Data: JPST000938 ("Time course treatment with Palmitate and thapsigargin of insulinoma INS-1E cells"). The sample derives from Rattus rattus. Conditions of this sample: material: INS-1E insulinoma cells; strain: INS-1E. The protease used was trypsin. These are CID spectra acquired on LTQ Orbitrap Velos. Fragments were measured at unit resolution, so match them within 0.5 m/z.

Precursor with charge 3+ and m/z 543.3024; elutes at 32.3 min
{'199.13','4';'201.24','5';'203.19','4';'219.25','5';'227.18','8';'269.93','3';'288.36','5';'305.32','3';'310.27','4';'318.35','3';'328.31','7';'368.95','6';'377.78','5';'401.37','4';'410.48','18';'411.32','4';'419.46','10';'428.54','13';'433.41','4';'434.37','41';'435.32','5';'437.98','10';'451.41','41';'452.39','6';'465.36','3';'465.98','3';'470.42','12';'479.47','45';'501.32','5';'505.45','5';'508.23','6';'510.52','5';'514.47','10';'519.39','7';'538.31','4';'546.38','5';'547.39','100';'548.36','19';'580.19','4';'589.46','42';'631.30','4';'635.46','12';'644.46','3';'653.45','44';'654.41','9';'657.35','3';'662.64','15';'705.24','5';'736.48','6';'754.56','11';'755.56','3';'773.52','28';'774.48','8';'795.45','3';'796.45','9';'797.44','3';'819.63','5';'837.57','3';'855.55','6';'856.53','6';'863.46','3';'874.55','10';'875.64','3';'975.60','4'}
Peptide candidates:
  (itraq8)-EIPETTDSK(itraq8) [99%]
Modifications: an iTRAQ 8-plex tag on the N-terminus and an iTRAQ 8-plex tag on K9; Calculated mass: 1626.8926 Da; Precursor mass error: -4.4 ppm; Backbone bonds with an ion: 7 of 8; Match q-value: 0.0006; Protein match: 17S U2 SnRNP complex component HTATSF1 (Htatsf1, A6KSQ2); Observed mass: 1626.885 Da; Order not shown by the fragments: D7-S8
Peak annotations: 377.78: y4++, 419.46: y5-H2O++, 428.54: y5++, 433.41: y1-H2O+, 434.37: b1+, 435.32: b1+ iso1, 437.98: b5++, 451.41: y1+, 452.39: y1+ iso1, 479.47: b6-H2O++, 519.39: a2+, 547.39: b2+, 548.36: b2+ iso1, 589.46: b8++, 635.46: y3-H2O+, 644.46: b3+, 653.45: y3+, 654.41: y3+ iso1, 736.48: y4-H2O+, 754.56: y4+, 773.52: b4+, 774.48: b4+ iso1, 837.57: y5-H2O+, 855.55: y5+, 874.55: b5+, 875.64: b5+ iso1, 975.60: b6+